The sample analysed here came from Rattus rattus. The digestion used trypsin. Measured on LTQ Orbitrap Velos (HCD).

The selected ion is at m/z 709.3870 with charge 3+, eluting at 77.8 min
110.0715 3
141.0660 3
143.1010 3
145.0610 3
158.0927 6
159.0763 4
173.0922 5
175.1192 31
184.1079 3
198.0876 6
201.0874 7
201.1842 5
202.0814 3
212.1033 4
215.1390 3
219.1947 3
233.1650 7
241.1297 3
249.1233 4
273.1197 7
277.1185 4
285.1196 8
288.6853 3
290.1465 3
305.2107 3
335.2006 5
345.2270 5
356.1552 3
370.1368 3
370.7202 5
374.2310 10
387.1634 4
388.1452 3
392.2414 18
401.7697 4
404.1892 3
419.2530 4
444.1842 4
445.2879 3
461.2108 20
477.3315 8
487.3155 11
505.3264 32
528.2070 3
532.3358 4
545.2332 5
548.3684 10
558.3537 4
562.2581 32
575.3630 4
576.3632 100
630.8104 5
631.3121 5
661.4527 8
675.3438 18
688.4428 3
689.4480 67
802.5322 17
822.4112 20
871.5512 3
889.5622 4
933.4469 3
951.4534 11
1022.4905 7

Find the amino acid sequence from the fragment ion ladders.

From precursor m/z 709.3870 and charge 3+, the neutral mass comes to 2125.139 Da.

With water plus a proton (19.018) as the starting point, the y ladder from the C-terminus reads:
y1 175.1192: +156.1014 = R
y2 290.1465: +115.0273 = D
y3 404.1892: +114.0427 = N
y4 461.2108: +57.0216 = G
y5 562.2581: +101.0473 = T
y6 675.3438: +113.0857 = L/I
y7 822.4112: +147.0674 = F
y8 951.4534: +129.0422 = E
y9 1022.4905: +71.0371 = A
Subtract the last y ion from the whole peptide (MH+): 1103.66 = an open gap

b series read N-terminus first; origin at a proton (1.007):
b1 392.2414: +391.2341 = S with the terminal +304.21
b2 505.3264: +113.0850 = L/I
b3 576.3632: +71.0368 = A
b4 689.4480: +113.0848 = L/I
b5 802.5322: +113.0842 = L/I
b6 889.5622: +87.0300 = S

Given the precursor mass, the b ion at 889.5622 and the y ion at 1022.4905 break bonds that are 215.10 apart: a gap, perhaps N + T, or Q + S

The steps fix [iTRAQ8plex]-SLALLS[gap 215.10]AEFLTGNDR, where a mass stands for residues that they leave open. Leu and Ile weigh the same, so both are written L.

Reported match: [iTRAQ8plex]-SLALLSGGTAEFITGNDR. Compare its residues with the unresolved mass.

GGT weighs 215.091, for the gap of 215.10.
Peptide mass: 2125.132 Da (calculated).

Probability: 99%
Fragment ions:
- internal GT-H2O, 141.0660
- internal SG, 145.0610
- y1-NH3, 158.0927
- internal GT, 159.0763
- internal TA, 173.0922
- y1, 175.1192
- internal AE, 201.0874
- internal SGG, 202.0814
- internal IT, 215.1390
- internal EF-CO, 249.1233
- y2-NH3, 273.1197
- internal EF, 277.1185
- y2, 290.1465
- intact tag, 305.2107
- y3-NH3, 387.1634
- internal TGND, 388.1452
- b1, 392.2414
- y3, 404.1892
- y4-NH3, 444.1842
- y4, 461.2108
- a2, 477.3315
- b2-H2O, 487.3155
- b2, 505.3264
- y5-NH3, 545.2332
- a3, 548.3684
- b3-H2O, 558.3537
- y5, 562.2581
- b3, 576.3632
- a4, 661.4527
- y6, 675.3438
- b4, 689.4480
- b5, 802.5322
- y7, 822.4112
- b6-H2O, 871.5512
- b6, 889.5622
- y8-H2O, 933.4469
- y8, 951.4534
- y9, 1022.4905